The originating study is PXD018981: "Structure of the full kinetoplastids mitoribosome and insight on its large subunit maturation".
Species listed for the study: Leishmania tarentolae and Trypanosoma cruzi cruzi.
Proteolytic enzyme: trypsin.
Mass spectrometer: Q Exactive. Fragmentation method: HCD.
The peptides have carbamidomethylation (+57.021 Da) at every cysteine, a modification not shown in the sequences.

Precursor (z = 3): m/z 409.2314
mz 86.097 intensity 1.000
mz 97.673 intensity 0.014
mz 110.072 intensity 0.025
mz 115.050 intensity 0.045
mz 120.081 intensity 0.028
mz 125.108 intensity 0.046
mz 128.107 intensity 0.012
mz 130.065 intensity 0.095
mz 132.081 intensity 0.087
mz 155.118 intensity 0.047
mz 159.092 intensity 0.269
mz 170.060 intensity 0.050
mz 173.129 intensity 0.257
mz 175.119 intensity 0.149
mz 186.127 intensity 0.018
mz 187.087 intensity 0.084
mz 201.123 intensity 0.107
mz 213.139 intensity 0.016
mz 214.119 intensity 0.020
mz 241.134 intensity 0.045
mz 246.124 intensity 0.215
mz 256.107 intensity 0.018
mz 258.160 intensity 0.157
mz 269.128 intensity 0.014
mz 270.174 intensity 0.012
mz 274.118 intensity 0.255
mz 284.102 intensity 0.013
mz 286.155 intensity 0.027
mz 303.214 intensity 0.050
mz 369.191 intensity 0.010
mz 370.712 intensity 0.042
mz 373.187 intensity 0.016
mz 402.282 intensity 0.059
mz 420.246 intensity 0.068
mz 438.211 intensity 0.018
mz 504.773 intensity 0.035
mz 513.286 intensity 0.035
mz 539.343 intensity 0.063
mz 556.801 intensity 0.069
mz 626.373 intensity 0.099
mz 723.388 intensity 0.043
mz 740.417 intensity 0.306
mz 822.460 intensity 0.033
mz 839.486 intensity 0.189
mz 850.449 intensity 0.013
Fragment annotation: 175.12 y1 +R; 303.21 y2 +K; 402.28 y3 +V; 539.34 y4 +H; 270.17 y4^2; 626.37 y5 +S; 740.42 y6 +N; 370.71 y6^2; 839.49 y7 +V; 420.25 y7^2; 513.29 y8^2 +W; 556.80 y9^2 +S; 201.12 b2 +LS; 723.39 y6-17; 822.46 y7-17; 504.77 y8-17^2; 369.19 b3-18; 173.13 a2; 214.12 int VN; 246.12 int SW-28; 256.11 int SW-18; 258.16 int WV-28; 274.12 int SW; 286.16 int WV; 373.19 int SWV; 438.21 int VNSH; 86.10 L/I immonium; 110.07 H immonium; 159.09 W immonium
Best candidate: LSWVNSHVKR [firm]
Mods: none | Molecular formula: C55H88N18O14 | Error: -0.3 ppm | Cleavages seen: 9 of 9 | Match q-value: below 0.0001 | Taxon: Leishmania tarentolae | Precursor neutral mass: 1224.672 Da | Residues whose order the peaks leave open: none